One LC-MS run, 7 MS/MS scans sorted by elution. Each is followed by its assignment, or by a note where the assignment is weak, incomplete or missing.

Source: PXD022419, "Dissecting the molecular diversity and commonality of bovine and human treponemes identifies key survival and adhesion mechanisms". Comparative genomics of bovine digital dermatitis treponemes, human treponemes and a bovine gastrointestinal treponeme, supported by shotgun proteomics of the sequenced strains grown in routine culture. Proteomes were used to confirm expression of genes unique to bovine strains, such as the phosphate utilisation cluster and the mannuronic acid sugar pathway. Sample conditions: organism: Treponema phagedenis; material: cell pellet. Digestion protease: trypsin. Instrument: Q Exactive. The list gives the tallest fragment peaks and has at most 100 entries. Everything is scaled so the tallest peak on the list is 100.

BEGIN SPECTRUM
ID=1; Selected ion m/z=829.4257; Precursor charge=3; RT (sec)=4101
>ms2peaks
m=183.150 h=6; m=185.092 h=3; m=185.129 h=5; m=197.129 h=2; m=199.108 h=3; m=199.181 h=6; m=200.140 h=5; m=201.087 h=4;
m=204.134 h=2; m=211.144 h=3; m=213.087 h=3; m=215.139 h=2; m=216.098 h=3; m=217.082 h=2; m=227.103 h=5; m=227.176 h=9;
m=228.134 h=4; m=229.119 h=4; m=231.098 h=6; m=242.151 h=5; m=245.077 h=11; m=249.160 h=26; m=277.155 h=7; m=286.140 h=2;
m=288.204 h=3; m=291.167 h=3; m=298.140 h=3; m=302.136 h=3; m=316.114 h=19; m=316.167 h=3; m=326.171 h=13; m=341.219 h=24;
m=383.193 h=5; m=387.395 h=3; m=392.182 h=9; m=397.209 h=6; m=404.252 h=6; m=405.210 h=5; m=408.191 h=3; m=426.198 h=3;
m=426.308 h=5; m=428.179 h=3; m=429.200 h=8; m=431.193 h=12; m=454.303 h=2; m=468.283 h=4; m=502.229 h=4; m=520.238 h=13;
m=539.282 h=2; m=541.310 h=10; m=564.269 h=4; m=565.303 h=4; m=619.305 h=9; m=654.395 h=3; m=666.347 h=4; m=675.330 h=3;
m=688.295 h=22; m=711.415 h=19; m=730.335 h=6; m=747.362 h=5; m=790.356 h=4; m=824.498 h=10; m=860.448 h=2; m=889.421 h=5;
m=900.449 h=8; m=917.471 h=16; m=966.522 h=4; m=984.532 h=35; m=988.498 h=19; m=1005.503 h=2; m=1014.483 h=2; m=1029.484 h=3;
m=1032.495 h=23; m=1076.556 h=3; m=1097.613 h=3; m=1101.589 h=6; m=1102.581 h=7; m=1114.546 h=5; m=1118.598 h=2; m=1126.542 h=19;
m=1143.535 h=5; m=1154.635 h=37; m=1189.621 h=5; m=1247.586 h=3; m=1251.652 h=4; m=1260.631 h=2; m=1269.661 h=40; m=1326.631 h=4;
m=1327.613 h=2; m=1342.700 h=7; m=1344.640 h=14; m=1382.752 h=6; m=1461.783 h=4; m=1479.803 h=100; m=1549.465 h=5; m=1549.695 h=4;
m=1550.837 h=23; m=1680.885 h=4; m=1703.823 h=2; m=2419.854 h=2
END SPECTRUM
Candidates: {"LLNIPAFDAADPSQN[+0.9840]GLQVDNSGK as its M+1 isotope": "90%"}
Explained peaks: a2 199.181, y2 204.134, b2 227.176, y3 291.167, b3 341.219, y4 405.210, a4 426.308, b4 454.303, y5-H2O 502.229, y5 520.238, y6 619.305, y14++ 730.335, y7 747.362, y8 860.448, y9-NH3 900.449, y9 917.471, y10-H2O 1014.483, y10 1032.495, y11-NH3 1143.535, y12 1247.586, y13-H2O 1326.631, y13-NH3 1327.613, y13 1344.640

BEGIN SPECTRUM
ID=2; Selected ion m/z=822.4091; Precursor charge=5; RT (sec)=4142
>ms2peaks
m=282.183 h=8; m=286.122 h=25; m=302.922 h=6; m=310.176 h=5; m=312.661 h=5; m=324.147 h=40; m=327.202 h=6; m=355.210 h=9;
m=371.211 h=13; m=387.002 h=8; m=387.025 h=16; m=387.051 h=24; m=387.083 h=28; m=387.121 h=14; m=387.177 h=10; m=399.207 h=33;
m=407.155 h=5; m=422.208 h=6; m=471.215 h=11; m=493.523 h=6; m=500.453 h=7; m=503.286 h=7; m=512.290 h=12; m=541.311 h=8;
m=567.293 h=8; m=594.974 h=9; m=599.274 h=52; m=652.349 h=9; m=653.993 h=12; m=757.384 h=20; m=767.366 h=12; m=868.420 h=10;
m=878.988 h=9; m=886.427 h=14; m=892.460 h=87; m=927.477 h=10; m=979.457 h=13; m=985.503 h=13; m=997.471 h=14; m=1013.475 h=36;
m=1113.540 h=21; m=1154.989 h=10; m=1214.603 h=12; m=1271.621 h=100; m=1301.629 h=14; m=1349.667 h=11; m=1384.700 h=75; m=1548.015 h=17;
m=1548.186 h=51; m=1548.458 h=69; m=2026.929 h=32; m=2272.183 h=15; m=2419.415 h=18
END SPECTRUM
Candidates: {"WHFQPALDC[+57.0215]EGKPFSVGSPIAPGMIIGTVQETDSVAHK as its M+1 isotope": "90%"}
Explained peaks: int. PAL 282.183, int. PGM 286.122, b2 324.147, y3 355.210, int. PGMI 399.207, b3 471.215, int. PGMII 512.290, y5 541.311, int. PIAPGM 567.293, y17+++ 594.974, b4 599.274, y7 757.384, b6 767.366, y8-H2O 868.420, y8 886.427, y18++ 927.477, b18-H2O++ 1013.475, y11 1214.603, y12 1271.621, y13 1384.700, b18-NH3 2026.929

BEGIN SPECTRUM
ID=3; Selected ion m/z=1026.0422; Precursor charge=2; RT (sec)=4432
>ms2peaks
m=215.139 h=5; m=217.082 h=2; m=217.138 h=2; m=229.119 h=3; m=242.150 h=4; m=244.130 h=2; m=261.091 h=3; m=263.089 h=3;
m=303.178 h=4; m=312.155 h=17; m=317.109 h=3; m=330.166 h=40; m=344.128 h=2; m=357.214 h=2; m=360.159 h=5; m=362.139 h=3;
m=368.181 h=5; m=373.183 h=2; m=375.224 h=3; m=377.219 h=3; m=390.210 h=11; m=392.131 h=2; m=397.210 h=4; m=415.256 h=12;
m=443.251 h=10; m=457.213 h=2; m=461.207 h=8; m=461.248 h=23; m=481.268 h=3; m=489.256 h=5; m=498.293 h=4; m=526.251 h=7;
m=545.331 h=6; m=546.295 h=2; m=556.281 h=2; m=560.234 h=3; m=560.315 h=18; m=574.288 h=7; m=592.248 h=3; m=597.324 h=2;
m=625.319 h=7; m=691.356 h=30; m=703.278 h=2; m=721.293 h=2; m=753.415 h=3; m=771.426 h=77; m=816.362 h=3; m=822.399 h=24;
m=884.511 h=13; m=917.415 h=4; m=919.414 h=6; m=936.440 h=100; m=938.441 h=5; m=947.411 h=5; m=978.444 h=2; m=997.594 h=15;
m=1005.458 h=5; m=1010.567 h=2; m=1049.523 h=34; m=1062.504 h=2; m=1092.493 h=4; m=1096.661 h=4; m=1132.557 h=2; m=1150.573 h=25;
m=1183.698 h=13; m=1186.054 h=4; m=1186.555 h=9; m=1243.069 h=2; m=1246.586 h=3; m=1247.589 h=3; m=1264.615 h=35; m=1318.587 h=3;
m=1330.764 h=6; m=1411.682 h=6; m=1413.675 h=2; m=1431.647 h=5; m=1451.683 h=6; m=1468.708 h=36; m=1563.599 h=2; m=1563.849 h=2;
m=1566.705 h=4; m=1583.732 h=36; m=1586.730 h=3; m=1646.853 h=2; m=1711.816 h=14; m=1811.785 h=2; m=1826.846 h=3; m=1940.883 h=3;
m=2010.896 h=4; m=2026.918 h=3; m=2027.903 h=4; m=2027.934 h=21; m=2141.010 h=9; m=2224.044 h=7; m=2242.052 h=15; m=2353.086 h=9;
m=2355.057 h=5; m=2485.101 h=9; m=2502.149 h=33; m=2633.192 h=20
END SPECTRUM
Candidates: {"ALGYSNDFSVLIPEGIEVK": "99%"}
Explained peaks: b3 242.150, y3-H2O 357.214, y3 375.224, y5 545.331, y7-H2O 753.415, y7 771.426, y8 884.511, y9 997.594, y10 1096.661, y11 1183.698, y12 1330.764, y15 1646.853

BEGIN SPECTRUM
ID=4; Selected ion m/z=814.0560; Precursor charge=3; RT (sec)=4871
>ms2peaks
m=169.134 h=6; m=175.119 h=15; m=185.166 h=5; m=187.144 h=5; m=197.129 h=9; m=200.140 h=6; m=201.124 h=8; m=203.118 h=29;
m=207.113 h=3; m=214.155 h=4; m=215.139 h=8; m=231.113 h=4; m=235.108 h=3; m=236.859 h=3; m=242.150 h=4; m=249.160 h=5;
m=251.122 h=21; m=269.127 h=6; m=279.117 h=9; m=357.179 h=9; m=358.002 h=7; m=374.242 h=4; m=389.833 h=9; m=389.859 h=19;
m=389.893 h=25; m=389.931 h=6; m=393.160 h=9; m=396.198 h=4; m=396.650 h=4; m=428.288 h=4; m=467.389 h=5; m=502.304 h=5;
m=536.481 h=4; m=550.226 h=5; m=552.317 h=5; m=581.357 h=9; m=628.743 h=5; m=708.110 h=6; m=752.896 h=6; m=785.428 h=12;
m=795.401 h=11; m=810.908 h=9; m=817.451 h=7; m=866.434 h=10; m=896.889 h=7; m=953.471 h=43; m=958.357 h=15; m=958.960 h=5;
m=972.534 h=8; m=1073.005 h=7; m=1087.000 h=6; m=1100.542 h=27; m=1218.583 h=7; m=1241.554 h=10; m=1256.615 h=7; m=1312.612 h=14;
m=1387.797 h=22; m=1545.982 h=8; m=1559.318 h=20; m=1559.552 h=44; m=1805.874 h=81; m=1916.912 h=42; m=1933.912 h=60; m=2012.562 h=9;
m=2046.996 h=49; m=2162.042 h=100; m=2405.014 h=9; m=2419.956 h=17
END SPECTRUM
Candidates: {"FMNIEGEDLIGVFSANEYLTR + a sodium ion in place of a proton (+21.982 Da) (site open)": "90%"}
Explained peaks: y1 175.119, int. LT-CO 187.144, int. LT-H2O 197.129, int. FS-CO 207.113, int. LT 215.139, int. FS 235.108, a2 251.122, b2 279.117, int. NIE 357.179, b3 393.160, y4 552.317, y6 795.401, y7 866.434, y8 953.471, b8 958.357, y17-H2O++ 958.960, y19-NH3++ 1073.005, y9 1100.542, b11 1241.554, y16 1805.874, y17-H2O 1916.912, y19 2162.042

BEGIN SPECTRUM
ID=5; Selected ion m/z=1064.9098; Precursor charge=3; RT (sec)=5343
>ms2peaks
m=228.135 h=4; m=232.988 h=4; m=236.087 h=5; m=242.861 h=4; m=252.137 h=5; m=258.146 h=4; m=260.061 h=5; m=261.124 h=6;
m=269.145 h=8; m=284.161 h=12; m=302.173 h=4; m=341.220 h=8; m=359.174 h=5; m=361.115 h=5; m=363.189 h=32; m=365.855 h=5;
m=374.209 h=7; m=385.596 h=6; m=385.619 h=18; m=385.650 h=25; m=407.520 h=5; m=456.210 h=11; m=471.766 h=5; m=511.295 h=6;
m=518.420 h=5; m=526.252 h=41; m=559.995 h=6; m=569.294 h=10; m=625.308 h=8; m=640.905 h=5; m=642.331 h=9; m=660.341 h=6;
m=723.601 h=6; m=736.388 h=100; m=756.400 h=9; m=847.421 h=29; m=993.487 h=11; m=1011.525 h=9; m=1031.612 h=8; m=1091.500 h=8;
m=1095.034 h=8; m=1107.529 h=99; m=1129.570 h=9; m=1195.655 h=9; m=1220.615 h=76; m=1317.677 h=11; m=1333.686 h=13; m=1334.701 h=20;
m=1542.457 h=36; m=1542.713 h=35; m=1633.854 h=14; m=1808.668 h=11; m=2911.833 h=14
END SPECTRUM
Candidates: {"STILNM[+15.9949]IGLIDTPTAGELIINEQPIYSEK as its M+3 isotope": "75%", "STILNMIGLIDTP[+15.9949]TAGELIINEQPIYSEK as its M+3 isotope": "10%", "STILN[+0.9840]M[+15.9949]IGLIDTPTAGELIINEQPIYSEK as its M+2 isotope": "5%"}
Explained peaks under the best match: int. LN 228.135, y2-H2O 258.146, b3-H2O 284.161, b3 302.173, int. ILN 341.220, y3 363.189, int. PIY 374.209, int. PTAGE 456.210, b5-H2O 511.295, y4 526.252, int. PTAGEL 569.294, y6 736.388, y7-NH3 847.421, y8 993.487, y9 1107.529, y10 1220.615, y11 1333.686, y11 M+1 1334.701

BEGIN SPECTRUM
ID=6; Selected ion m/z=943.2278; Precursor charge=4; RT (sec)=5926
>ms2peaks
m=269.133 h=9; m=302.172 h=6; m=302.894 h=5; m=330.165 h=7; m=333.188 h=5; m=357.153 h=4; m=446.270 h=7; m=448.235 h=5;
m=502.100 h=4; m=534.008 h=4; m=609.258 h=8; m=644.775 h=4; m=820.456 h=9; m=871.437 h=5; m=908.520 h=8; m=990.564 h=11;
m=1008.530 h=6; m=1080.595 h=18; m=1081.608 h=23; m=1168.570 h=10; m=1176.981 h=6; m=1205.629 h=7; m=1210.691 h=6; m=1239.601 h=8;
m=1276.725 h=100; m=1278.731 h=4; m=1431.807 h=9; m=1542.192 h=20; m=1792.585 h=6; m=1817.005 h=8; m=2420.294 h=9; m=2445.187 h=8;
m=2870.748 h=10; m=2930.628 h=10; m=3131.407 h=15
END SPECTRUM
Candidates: {"ETANSC[+57.0215]TIDAATAVSVFEAVVNNQPVTASYVLITGR as its M+1 isotope": "55%"}
Explained peaks: int. TID 330.165, y3 333.188, int. NNQ 357.153, y4 446.270, y8 908.520, y10 1080.595, y10 M+1 1081.608, y12 1276.725

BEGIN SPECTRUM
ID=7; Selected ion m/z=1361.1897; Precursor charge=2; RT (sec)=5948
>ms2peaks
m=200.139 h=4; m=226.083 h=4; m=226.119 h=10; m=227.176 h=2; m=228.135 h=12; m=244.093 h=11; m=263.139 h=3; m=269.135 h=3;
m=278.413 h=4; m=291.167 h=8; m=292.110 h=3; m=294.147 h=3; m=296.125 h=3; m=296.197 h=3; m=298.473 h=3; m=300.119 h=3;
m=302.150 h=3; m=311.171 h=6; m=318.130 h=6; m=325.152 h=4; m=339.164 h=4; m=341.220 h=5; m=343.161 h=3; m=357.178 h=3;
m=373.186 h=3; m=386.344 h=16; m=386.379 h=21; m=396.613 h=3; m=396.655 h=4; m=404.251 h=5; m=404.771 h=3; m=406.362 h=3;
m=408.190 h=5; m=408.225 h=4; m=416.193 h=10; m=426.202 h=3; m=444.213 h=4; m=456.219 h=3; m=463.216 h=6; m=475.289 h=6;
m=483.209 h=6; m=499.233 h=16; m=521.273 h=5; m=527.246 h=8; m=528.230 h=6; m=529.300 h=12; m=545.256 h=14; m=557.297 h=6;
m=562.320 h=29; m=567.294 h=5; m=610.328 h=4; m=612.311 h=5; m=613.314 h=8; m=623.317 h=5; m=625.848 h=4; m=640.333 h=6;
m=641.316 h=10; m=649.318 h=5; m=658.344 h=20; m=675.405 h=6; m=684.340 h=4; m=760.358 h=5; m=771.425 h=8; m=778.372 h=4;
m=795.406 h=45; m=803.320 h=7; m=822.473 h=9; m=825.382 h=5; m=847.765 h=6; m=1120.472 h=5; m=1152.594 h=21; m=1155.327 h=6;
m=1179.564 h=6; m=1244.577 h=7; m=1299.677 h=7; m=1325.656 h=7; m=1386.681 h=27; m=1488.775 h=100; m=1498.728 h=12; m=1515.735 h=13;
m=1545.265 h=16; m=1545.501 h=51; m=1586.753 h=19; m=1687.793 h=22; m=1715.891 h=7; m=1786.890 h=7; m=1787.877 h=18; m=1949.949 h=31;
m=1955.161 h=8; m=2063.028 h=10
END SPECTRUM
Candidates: {"TTDLNIIYVTAESFSNEFISALGSK as its M+1 isotope": "99%"}
Explained peaks: y3 291.167, b3-H2O 300.119, b3 318.130, int. LNI 341.220, int. DLN 343.161, y4 404.251, int. TDLN 444.213, y5 475.289, b5-H2O 527.246, b5-NH3 528.230, b5 545.256, y6 562.320, b6-H2O 640.333, b6-NH3 641.316, b6 658.344, y7 675.405, b7 771.425, y8 822.473, y11 1152.594, y13 1386.681, y14 1515.735, y17 1786.890, y18 1949.949, y19 2063.028